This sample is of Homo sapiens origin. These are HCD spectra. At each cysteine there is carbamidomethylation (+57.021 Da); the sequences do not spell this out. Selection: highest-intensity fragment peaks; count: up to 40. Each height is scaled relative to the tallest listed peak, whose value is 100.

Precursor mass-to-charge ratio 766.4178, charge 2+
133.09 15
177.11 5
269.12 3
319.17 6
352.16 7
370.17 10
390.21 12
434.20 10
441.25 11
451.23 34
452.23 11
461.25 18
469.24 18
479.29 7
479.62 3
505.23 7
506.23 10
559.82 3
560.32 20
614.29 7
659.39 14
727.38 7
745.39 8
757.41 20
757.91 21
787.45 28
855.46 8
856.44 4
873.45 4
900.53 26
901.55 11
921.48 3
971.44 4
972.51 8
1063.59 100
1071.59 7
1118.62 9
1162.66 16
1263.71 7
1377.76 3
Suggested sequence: GPNTVYLQVVAAGSR
Confidence: secure
Close rivals: none
Formula: C67H110N20O21
Monoisotopic mass: 1530.8154 Da
Bond coverage: 11 of 14
Protein match: Zinc phosphodiesterase ELAC protein 2 (ELAC2, Q9BQ52)
Species: Homo sapiens
Fragment assignments: {"319.17": "y3+", "390.21": "y4+", "461.25": "y5+", "560.32": "y6+", "659.39": "y7+", "787.45": "y8+", "900.53": "y9+", "1063.59": "y10+", "1162.66": "y11+", "1263.71": "y12+", "1377.76": "y13+", "269.12": "b3+", "370.17": "b4+", "469.24": "b5+", "745.39": "b7+", "873.45": "b8+", "972.51": "b9+", "1071.59": "b10+", "352.16": "b4-H2O+", "451.23": "b5-H2O+", "614.29": "b6-H2O+", "727.38": "b7-H2O+", "757.41": "prec-H2O++", "757.91": "prec-NH3++"}